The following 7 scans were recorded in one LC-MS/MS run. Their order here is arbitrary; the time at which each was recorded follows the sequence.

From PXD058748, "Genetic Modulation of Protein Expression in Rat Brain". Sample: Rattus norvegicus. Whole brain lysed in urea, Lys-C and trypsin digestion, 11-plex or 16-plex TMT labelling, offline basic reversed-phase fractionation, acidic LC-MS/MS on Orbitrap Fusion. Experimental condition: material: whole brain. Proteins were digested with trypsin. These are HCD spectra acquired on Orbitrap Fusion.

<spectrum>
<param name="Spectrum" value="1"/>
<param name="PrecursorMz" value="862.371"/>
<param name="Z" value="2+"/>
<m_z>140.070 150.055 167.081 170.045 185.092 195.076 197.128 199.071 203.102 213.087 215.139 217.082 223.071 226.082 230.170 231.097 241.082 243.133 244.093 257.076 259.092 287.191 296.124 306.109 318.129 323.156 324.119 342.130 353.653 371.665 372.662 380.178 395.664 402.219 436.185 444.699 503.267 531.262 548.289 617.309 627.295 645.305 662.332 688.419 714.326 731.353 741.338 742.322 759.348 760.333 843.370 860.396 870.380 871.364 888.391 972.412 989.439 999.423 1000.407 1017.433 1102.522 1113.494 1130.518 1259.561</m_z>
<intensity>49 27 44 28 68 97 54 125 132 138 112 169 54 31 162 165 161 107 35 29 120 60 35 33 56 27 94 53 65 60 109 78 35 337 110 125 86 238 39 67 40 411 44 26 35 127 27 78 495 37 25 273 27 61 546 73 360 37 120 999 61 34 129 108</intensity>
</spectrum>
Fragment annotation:
* 1017.433 = b7
* 888.391 = b6
* 759.348 = b5
* 645.305 = b4
* 989.439 = a7
* 402.219 = b2
* 860.396 = a6
* 531.262 = b3
* 217.082 = y2-H2O
* 231.097 = internal-ET
* 230.170 = cleaved tag
* 241.082 = internal-EE-H2O
* 213.087 = internal-ET-H2O
* 203.102 = internal-ET-CO
* 1130.518 = b8
* 731.353 = a5
* 259.092 = internal-EE
* 1000.407 = b7-NH3
* 215.139 = internal-EL-CO
* 1259.561 = b9
* 243.133 = internal-EL
* 503.267 = a3
* 742.322 = b5-NH3
* 617.309 = a4
* 1102.522 = a8
* 871.364 = b6-NH3
* 287.191 = b1
* 318.129 = y3-H2O
* 627.295 = b4-H2O
* 999.423 = b7-H2O
* 244.093 = internal-EN
* 1113.494 = b8-NH3
* 226.082 = internal-EN-H2O
* 870.380 = b6-H2O
* 741.338 = b5-H2O
Peptide candidates:
* [TMT6plex]-GDENNEELEETES: near certain
tR = 22.4 min

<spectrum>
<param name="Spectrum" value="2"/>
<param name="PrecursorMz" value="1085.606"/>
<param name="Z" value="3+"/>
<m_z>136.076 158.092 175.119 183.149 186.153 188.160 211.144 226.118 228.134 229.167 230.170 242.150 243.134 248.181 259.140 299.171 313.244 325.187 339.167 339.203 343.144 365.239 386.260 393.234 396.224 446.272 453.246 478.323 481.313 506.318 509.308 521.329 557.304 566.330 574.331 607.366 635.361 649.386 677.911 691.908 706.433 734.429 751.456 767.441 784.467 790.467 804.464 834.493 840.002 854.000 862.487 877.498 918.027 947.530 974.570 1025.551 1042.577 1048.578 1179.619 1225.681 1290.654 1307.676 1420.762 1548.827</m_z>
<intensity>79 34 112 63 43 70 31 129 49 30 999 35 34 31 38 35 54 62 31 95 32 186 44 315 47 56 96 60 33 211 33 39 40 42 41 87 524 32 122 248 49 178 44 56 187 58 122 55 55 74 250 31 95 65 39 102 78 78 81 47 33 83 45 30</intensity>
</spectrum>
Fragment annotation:
* 230.170 = cleaved tag
* 635.361 = b3
* 393.234 = b1
* 862.487 = b5
* 691.908 = b7++
* 506.318 = b2
* 784.467 = y7
* 365.239 = a1
* 734.429 = b4
* 226.118 = internal-PQ
* 804.464 = b9++
* 175.119 = y1
* 1025.551 = b6
* 453.246 = internal-PQVQ
* 339.203 = internal-PLQ
* 918.027 = b11++
* 607.366 = a3
* 1307.676 = y11
* 1179.619 = y10
* 136.076 = immonium Y
* 1048.578 = y9
* 854.000 = b10++
* 947.530 = y8
* 183.149 = internal-PL-CO
* 325.187 = internal-PQV
* 478.323 = a2
* 446.272 = y4
* 767.441 = y7-NH3
* 834.493 = a5
* 706.433 = a4
* 228.134 = internal-VQ
* 396.224 = internal-PLQG
* 1420.762 = y12
* 566.330 = internal-PQVQI
* 574.331 = y5
* 557.304 = y5-NH3
* 521.329 = internal-YK[TMT6plex]
* 974.570 = b12++
* 259.140 = y2-NH3
* 242.150 = internal-QI
* 299.171 = internal-LQG
* 243.134 = internal-LE
* 158.092 = y1-NH3
* 509.308 = internal-PLQGL
* 1290.654 = y11-NH3
* 649.386 = internal-QYK[TMT6plex]
* 211.144 = internal-PL
* 1548.827 = y13
Peptide candidates:
* [TMT6plex]-YLEVQYK[TMT6plex]PQVQIQMTYPLQGLTR: near certain
tR = 54.2 min

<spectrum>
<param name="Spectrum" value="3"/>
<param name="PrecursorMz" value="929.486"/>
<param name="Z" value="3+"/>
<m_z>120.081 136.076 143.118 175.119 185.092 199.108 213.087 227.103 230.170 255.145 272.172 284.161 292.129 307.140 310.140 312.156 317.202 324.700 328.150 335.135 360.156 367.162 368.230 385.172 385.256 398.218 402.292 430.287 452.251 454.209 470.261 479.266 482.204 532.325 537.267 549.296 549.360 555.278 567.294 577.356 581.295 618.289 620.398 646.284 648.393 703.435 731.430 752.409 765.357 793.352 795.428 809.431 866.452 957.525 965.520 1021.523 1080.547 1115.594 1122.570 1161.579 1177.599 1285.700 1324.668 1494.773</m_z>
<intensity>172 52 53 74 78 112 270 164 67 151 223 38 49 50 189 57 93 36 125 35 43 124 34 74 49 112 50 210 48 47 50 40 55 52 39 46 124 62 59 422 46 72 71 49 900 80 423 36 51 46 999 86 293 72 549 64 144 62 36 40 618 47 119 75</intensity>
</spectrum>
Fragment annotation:
* 795.428 = b5
* 648.393 = b4
* 1177.599 = y11
* 965.520 = y9
* 731.430 = b5-CH4SO
* 577.356 = b3
* 866.452 = y8
* 213.087 = internal-PD
* 272.172 = y2
* 430.287 = b2
* 310.140 = internal-PET-H2O
* 120.081 = immonium F
* 227.103 = internal-PE
* 255.145 = y2-NH3
* 1080.547 = y10
* 328.150 = internal-PET
* 549.360 = a3
* 1324.668 = y12
* 199.108 = internal-PE-CO
* 317.202 = b1
* 809.431 = y7
* 185.092 = internal-PD-CO
* 1494.773 = y14
* 385.172 = internal-PETG
* 175.119 = y1
* 957.525 = b7-CH4SO
* 620.398 = a4
* 230.170 = cleaved tag
* 1021.523 = b7
* 1115.594 = b9-CH4SO
* 555.278 = internal-PETGIG
* 312.156 = internal-PDV
* 532.325 = y4
* 136.076 = immonium Y
* 402.292 = a2
* 385.256 = y3
* 1285.700 = b11-CH4SO
* 360.156 = internal-FPD
* 1161.579 = b9-H2O
* 752.409 = y6
* 1122.570 = b8
* 335.135 = internal-GGGY
* 368.230 = y3-NH3
Peptide candidates:
* [TMT6plex]-SLFAM[Oxidation]PETGIGLFPDVGGGYFLPR: near certain
tR = 63.9 min

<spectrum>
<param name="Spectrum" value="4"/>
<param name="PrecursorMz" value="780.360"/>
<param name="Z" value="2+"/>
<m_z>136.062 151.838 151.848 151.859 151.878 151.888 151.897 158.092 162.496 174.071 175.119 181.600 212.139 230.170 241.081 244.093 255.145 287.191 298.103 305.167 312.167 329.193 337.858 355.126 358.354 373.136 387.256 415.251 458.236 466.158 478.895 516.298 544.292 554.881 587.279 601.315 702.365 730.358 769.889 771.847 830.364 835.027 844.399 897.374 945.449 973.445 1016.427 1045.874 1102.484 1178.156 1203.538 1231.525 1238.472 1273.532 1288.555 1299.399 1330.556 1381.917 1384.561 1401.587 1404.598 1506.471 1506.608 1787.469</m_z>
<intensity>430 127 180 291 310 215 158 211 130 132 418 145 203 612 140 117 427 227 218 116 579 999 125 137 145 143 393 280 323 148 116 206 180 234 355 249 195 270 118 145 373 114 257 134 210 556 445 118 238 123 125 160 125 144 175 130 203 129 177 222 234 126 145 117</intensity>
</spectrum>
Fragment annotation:
* 329.193 = y3
* 230.170 = cleaved tag
* 312.167 = y3-NH3
* 973.445 = b8
* 1016.427 = y10
* 255.145 = y2-NH3
* 175.119 = y1
* 387.256 = a2
* 830.364 = y8
* 587.279 = y5
* 458.236 = y4
* 415.251 = b2
* 730.358 = b5
* 844.399 = b7
* 601.315 = b4
* 1102.484 = b9
* 287.191 = b1
* 158.092 = y1-NH3
* 945.449 = a8
* 516.298 = a3
* 702.365 = a5
* 544.292 = b3
* 1288.555 = b11
* 1231.525 = b10
* 771.847 = prec-NH3++
* 1273.532 = y12
* 373.136 = internal-EGEG
* 1203.538 = a10
* 244.093 = internal-GEG
Peptide candidates:
* [TMT6plex]-GQEGEGGEEEGPR: near certain
tR = 10.8 min

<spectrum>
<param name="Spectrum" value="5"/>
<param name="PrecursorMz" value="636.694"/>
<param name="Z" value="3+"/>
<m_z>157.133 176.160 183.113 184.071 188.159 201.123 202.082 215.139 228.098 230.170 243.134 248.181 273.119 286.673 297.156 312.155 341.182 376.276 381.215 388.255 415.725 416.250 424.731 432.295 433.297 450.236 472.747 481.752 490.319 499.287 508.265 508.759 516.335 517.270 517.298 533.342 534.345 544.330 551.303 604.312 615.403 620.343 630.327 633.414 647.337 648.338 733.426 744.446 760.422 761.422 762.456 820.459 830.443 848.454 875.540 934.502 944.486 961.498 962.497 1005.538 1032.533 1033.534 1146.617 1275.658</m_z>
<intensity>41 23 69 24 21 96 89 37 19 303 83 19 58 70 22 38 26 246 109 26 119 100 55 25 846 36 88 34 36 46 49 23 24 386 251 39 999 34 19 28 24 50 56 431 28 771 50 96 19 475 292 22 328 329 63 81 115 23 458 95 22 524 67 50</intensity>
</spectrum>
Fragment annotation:
* 534.345 = y3
* 433.297 = y2
* 648.338 = b3
* 1033.534 = b7
* 761.422 = b4
* 962.497 = b6
* 633.414 = y4
* 848.454 = b5
* 830.443 = b5-H2O
* 230.170 = cleaved tag
* 762.456 = y5
* 517.298 = b2
* 376.276 = y1
* 944.486 = b6-H2O
* 416.250 = b1
* 744.446 = y5-H2O
* 201.123 = internal-LS
* 1005.538 = a7
* 202.082 = internal-SN
* 243.134 = internal-LE
* 934.502 = a6
* 183.113 = internal-LS-H2O
* 1146.617 = b8
* 875.540 = y6
* 273.119 = internal-SNA
* 630.327 = b3-H2O
* 1275.658 = b9
* 620.343 = a3
* 733.426 = a4
* 499.287 = b2-H2O
* 215.139 = internal-LE-CO
* 388.255 = a1
* 184.071 = internal-SN-H2O
* 615.403 = y4-H2O
* 516.335 = y3-H2O
* 820.459 = a5
Peptide candidates:
* [TMT6plex]-WTMLSNALEVTGK[TMT6plex]: near certain
tR = 57.3 min

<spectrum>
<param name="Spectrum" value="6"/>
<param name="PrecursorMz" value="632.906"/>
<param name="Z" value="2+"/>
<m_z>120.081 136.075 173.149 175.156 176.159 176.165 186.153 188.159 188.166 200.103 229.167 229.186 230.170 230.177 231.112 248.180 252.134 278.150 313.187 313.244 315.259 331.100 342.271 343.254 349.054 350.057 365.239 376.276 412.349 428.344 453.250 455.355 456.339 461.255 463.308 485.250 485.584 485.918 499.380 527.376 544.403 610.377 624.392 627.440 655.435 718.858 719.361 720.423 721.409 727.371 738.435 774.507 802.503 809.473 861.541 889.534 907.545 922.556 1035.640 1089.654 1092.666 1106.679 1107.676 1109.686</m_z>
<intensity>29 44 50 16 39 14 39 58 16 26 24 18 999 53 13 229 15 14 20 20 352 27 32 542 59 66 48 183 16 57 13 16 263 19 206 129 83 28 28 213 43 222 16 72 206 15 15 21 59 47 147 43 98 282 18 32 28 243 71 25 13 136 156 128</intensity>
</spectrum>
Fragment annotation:
* 230.170 = cleaved tag
* 343.254 = b1
* 315.259 = a1
* 809.473 = y5
* 456.339 = b2
* 922.556 = y6
* 610.377 = y3
* 527.376 = b3
* 655.435 = b4
* 463.308 = y2
* 376.276 = y1
* 738.435 = y4
* 802.503 = b5
* 627.440 = a4
* 721.409 = y4-NH3
* 428.344 = a2
* 774.507 = a5
* 889.534 = b6
* 120.081 = immonium F
* 499.380 = a3
* 200.103 = internal-AQ
* 720.423 = y4-H2O
* 313.187 = internal-IAQ
* 861.541 = a6
* 624.392 = prec-NH3++
Peptide candidates:
* [TMT6plex]-IIAQFSK[TMT6plex]: near certain
tR = 36.8 min

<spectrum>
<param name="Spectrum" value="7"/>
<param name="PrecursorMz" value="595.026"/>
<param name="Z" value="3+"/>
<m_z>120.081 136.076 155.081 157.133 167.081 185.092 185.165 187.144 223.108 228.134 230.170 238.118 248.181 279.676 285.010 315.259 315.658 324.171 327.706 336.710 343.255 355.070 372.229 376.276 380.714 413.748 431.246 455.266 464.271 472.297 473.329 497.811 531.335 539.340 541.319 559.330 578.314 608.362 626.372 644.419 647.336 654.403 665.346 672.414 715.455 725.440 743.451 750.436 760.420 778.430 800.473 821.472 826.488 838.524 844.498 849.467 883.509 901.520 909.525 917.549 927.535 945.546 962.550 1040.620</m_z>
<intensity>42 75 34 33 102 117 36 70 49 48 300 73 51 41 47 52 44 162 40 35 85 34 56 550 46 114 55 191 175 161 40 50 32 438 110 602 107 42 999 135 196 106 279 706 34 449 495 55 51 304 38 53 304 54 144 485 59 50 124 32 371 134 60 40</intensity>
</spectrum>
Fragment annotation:
* 626.372 = y3
* 672.414 = b4
* 559.330 = b3
* 376.276 = y1
* 743.451 = b5
* 725.440 = y4
* 539.340 = y2
* 927.535 = b7-H2O
* 826.488 = b6-H2O
* 230.170 = cleaved tag
* 472.297 = b2
* 844.498 = b6
* 644.419 = a4
* 945.546 = b7
* 541.319 = b3-H2O
* 654.403 = b4-H2O
* 343.255 = b1
* 136.076 = immonium Y
* 838.524 = y5
* 315.259 = a1
* 608.362 = y3-H2O
* 1040.620 = y7
* 715.455 = a5
* 531.335 = a3
* 917.549 = a7
Peptide candidates:
* [TMT6plex]-LESIATTLVSYK[TMT6plex]: near certain
tR = 56.0 min